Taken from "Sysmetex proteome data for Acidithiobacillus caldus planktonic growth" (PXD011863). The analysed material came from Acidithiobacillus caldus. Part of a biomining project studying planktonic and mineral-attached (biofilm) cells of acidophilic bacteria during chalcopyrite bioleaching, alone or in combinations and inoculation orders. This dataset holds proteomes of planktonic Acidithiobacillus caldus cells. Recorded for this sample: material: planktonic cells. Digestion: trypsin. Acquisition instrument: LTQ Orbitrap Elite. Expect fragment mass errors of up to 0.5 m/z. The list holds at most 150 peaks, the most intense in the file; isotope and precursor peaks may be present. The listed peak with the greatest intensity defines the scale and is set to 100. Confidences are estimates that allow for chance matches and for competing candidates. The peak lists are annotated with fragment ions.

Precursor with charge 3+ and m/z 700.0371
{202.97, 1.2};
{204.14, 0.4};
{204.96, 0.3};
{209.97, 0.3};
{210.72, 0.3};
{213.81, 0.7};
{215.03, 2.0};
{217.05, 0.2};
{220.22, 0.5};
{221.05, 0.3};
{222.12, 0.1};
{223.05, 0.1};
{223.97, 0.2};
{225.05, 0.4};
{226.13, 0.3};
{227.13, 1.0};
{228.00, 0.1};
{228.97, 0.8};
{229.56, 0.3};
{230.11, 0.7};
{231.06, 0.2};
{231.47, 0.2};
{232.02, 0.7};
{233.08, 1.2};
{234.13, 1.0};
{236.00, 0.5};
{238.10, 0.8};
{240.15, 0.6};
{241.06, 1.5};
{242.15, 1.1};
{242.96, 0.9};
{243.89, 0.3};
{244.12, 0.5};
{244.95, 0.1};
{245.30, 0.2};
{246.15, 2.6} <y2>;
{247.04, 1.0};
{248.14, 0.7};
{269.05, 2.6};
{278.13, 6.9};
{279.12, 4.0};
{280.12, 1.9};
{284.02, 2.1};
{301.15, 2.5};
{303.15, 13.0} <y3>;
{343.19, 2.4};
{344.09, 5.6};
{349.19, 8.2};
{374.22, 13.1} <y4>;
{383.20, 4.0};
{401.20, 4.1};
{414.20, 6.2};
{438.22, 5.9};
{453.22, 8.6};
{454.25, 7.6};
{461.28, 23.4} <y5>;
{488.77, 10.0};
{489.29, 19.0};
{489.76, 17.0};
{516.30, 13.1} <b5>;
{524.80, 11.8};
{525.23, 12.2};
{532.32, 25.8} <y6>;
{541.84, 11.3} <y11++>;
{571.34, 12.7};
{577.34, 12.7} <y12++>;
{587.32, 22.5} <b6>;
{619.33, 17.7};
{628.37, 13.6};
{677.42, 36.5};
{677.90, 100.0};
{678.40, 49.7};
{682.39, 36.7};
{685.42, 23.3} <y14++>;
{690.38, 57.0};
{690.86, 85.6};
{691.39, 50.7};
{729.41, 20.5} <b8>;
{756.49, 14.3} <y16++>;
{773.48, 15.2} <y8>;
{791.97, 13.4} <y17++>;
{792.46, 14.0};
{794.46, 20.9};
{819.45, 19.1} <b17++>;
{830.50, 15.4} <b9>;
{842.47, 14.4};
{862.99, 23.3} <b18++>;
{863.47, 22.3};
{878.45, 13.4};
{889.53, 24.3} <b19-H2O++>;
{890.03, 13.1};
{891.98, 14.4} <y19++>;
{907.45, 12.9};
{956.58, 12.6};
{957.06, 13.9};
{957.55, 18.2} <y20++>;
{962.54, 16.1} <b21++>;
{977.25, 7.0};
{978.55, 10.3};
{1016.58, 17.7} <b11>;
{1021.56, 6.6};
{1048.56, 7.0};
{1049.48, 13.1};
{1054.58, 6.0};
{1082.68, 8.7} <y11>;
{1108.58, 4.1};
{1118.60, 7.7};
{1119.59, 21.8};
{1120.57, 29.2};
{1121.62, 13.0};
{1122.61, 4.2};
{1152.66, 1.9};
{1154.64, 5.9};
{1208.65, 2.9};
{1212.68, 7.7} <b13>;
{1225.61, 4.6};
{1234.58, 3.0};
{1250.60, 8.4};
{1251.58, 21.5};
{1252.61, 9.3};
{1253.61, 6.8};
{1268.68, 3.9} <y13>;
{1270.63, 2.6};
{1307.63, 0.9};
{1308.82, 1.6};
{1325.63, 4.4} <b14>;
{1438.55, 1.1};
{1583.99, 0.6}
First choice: AIMEAAAATDAPVILQASAGAR
Reliability: confident, 99%
Could also be: none in contention
Mods: none
Calculated monoisotopic mass: 2097.0888 Da
Matched intensity: 29%
Bond coverage: 16 of 21
Source protein: Fructose-1,6-bisphosphate aldolase (BAE27_14750, A0A1E7YIX5)
Residues: 33-54
Taxon: Acidithiobacillus caldus
Order taken from the database: A1-I2, E4-A5, P12-V13, L15-Q16